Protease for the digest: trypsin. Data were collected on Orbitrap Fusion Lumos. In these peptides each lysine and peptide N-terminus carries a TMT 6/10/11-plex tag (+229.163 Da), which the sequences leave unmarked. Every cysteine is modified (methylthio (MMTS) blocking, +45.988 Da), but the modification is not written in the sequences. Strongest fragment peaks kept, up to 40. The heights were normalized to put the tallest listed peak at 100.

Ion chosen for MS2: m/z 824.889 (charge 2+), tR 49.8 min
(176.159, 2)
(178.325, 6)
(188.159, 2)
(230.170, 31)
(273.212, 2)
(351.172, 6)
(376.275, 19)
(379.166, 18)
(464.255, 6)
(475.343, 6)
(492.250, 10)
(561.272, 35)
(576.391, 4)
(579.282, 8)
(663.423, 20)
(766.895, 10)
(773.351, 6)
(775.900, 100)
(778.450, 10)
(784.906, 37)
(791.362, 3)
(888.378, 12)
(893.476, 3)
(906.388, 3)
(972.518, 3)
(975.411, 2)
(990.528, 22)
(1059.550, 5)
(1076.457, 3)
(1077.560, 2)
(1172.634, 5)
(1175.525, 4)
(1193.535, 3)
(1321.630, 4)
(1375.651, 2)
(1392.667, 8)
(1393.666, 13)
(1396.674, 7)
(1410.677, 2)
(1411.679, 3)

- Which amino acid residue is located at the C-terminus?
  Lysine, written K.

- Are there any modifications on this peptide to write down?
  Yes. To report: phosphorylation on S3.

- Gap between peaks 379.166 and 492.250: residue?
  Observed 113.084, residue mass 113.084, matched to leucine or isoleucine (L/I).

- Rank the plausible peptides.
  CLS(ph)PDDSTVK (0.99)

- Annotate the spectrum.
  230.17	intact tag
351.17	a1
376.28	y1
379.17	b1
464.26	a2
475.34	y2
492.25	b2
561.27	b3-98
576.39	y3
663.42	y4
773.35	b5-98
775.90	precursor-98^2
778.45	y5
888.38	b6-98
893.48	y6
972.52	y7-18
975.41	b7-98
990.53	y7
1059.55	y8-98
1076.46	b8-98
1172.63	y9-98
1175.53	b9-98

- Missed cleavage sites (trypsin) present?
  Missed sites: 0.

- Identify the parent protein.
  Microtubule-associated protein 1A (Map1a, Q9QYR6), residues 979 to 988.

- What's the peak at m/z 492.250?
  You are looking at b2 at m/z 492.250, which corresponds to the first 2 residues (CL), charge 1+.

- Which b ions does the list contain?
  b1 and b2.